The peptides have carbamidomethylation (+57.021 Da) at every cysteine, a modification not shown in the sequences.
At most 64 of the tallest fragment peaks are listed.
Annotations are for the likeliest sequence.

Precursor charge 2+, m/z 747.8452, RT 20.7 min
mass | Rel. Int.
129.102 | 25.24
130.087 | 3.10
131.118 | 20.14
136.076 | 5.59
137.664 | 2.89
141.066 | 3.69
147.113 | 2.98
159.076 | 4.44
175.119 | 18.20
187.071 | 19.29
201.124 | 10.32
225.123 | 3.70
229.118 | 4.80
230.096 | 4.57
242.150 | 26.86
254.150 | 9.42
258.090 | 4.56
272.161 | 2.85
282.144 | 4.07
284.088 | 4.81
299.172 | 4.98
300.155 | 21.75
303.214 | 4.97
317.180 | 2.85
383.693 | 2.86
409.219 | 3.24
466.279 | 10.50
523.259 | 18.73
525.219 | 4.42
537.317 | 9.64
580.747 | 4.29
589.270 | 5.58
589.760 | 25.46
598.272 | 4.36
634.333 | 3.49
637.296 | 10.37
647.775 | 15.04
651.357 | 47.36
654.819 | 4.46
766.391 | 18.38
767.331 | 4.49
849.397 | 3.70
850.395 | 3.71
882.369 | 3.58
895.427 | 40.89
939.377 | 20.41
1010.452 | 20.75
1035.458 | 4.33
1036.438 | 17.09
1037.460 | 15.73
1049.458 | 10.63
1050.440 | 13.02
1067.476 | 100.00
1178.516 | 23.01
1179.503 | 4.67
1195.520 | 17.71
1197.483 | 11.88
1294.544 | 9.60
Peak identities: 147.113 -> y1 +K; 303.214 -> y2 +R; 466.279 -> y3 +Y; 537.317 -> y4 +A; 651.357 -> y5 +N; 766.391 -> y6 +D; 383.693 -> y6++; 895.427 -> y7 +E; 1010.452 -> y8 +D; 1067.476 -> y9 +G; 1195.520 -> y10 +Q; 598.272 -> y10++; 654.819 -> y11++ +L; 187.071 -> b2 +AD; 300.155 -> b3 +L; 129.102 -> y1-H2O; 130.087 -> y1-NH3; 634.333 -> y5-NH3; 1049.458 -> y9-H2O; 1050.440 -> y9-NH3; 1178.516 -> y10-NH3; 589.270 -> y10-H2O++; 589.760 -> y10-NH3++; 282.144 -> b3-H2O; 159.076 -> a2; 272.161 -> a3; 201.124 -> internal DL-CO; 229.118 -> internal DL; 242.150 -> internal LQ; 299.172 -> internal LQG; 136.076 -> imm. Y
Ranking: {"ADLQGDEDNAYRK": 0.99}
Modified residues: none
Elemental formula: C61H95N19O25
Calculated mass: 1493.6746 Da
Share of listed intensity explained: 68%
Bond coverage: 11 of 12
From protein: Small ribosomal subunit protein eS1z (RPS3AA, Q9CAV0)
Organism: Arabidopsis thaliana
Residues whose order the peaks leave open: A1-D2

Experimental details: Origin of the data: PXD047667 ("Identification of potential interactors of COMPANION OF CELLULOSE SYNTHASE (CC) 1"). The sample material stems from Arabidopsis thaliana. Sample details: material: seedlings; time: 10 days growth; medium: liquid half-strength Murashige and Skoog with 1% sucrose; extract: microsomal fraction, anti-GFP immunoprecipitation. Peptides were generated by digestion with trypsin. Which instrument and fragmentation? Q Exactive HF and HCD.